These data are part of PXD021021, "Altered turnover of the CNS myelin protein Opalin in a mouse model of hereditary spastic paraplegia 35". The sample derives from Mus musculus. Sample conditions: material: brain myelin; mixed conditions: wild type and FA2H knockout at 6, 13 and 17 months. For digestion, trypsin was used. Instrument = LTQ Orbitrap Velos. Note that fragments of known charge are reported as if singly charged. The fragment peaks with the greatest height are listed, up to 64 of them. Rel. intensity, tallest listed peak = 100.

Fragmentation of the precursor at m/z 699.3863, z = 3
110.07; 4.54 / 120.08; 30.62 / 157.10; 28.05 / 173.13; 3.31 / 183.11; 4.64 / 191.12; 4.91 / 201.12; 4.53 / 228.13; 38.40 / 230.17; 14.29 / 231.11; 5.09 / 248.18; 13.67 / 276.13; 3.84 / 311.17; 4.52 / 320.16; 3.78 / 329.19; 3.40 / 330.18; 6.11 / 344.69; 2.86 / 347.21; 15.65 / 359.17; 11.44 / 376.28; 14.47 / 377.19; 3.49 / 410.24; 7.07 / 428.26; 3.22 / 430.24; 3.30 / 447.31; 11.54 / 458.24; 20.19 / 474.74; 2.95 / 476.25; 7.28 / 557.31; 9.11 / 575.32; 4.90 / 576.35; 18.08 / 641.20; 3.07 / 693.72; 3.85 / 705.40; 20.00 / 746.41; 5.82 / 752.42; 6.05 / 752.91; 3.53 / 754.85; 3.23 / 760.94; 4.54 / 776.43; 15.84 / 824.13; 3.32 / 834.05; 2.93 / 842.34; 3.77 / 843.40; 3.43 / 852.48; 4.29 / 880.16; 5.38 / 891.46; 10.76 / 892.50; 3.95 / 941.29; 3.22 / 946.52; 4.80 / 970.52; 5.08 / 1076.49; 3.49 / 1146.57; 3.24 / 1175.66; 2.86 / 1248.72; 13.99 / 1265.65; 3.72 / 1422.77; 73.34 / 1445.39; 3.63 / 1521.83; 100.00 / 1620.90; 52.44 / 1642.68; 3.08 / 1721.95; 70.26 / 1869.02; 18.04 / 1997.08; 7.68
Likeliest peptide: VGAFTVVC[Propionamide]K[TMT6plex]DAEEAK[TMT6plex]
P(correct): 0.99
Alternatives: none
PTMs: propionamide on C8, a TMT 6/10/11-plex tag on K9 and a TMT 6/10/11-plex tag on K15
Calculated monoisotopic mass: 2095.1389 Da
Mass error: -0.9 ppm
Share of listed intensity explained: 79%
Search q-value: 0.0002
From protein: Aspartate aminotransferase, mitochondrial (Got2, P05202)
Residues: 288-302
Organism: Mus musculus
Measured neutral mass: 2095.137 Da
Residues the ladder does not order: none
Fragment matches:
| m/z | ion |
|---|---|
| 120.08 | imm(F) |
| 157.10 | b2 |
| 173.13 | internal-TV-CO |
| 183.11 | internal-TV-H2O |
| 201.12 | internal-TV |
| 228.13 | b3 |
| 230.17 | intact tag |
| 320.16 | internal-AFT |
| 376.28 | y1 |
| 447.31 | y2 |
| 458.24 | b5-H2O |
| 476.25 | b5 |
| 557.31 | b6-H2O |
| 575.32 | b6 |
| 576.35 | y3 |
| 705.40 | y4 |
| 746.41 | internal-VC[Propionamide]K[TMT6plex]D |
| 752.42 | y9-H2O(2+) |
| 752.91 | y9-NH3(2+) |
| 776.43 | y5 |
| 891.46 | y6 |
| 970.52 | y13(2+) |
| 1248.72 | y7 |
| 1422.77 | y8 |
| 1521.83 | y9 |
| 1620.90 | y10 |
| 1721.95 | y11 |
| 1869.02 | y12 |
| 1997.08 | y14 |